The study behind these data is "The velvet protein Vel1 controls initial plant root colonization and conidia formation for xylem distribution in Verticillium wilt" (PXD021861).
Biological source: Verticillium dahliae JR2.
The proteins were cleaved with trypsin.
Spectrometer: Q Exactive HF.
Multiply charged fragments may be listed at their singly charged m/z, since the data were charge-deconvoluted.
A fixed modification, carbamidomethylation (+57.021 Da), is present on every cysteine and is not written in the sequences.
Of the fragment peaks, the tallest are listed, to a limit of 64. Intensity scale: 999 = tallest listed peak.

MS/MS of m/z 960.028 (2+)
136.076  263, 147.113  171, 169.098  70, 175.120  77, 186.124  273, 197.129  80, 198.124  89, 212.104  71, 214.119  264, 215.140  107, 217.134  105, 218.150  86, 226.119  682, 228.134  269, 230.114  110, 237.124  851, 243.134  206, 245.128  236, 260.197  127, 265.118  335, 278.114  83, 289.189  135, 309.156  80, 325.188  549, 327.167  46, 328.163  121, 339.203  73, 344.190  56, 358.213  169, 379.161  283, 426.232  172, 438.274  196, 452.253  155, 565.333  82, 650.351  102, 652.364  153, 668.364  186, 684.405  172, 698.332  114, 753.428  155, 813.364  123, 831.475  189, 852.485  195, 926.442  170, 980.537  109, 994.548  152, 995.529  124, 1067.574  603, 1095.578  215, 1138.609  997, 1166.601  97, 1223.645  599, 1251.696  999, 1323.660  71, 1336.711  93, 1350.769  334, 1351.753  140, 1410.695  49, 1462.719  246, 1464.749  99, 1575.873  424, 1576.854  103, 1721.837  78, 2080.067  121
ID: IETPQVIASQVTSLYAAK
Est. probability: 99%
Mods: none; Theoretical neutral mass: 1918.0411 Da; Intensity explained: 55%; Measured neutral mass: 1918.041 Da
Fragment assignments: 147.113 = y1 | 218.150 = y2 | 289.189 = y3 | 452.253 = y4 | 565.333 = y5 | 652.364 = y6 | 753.428 = y7 | 980.537 = y9 | 1138.609 = y11 | 1251.696 = y12 | 1350.769 = y13 | 1575.873 = y15 | 243.134 = b2 | 668.364 = b6 | 852.485 = b8 | 1067.574 = b10 | 650.351 = b6-H2O | 1336.711 = b13-H2O | 215.140 = a2 | 198.124 = internal PQ-CO | 226.119 = internal PQ | 228.134 = internal QV | 309.156 = internal TPQ-H2O | 325.188 = internal PQV | 327.167 = internal TPQ | 426.232 = internal TPQV | 438.274 = internal PQVI | 136.076 = imm Y